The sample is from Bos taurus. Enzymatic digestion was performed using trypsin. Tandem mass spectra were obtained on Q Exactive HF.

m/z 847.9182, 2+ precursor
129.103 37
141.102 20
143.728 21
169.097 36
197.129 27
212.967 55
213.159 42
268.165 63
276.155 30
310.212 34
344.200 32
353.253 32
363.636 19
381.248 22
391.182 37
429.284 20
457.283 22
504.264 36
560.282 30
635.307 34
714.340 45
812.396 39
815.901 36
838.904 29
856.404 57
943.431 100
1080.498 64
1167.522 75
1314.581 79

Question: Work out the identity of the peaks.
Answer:
* 141.102 = a2
* 169.097 = b2
* 197.129 = internal-PV
* 213.159 = internal-VI
* 268.165 = b3
* 310.212 = internal-PVI
* 353.253 = a4
* 381.248 = b4
* 457.283 = internal-PVIF
* 714.340 = y12++
* 812.396 = y14++
* 838.904 = precursor-H2O++
* 856.404 = y7
* 943.431 = y8
* 1080.498 = y9
* 1167.522 = y10
* 1314.581 = y11

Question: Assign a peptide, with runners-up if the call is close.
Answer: APVIFSHSSAYSVC(pam)R - very high, 99%

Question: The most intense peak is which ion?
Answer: The ion at m/z 943.431 is y8, corresponding to the last 8 residues (SSAYSVCR), charge 1+.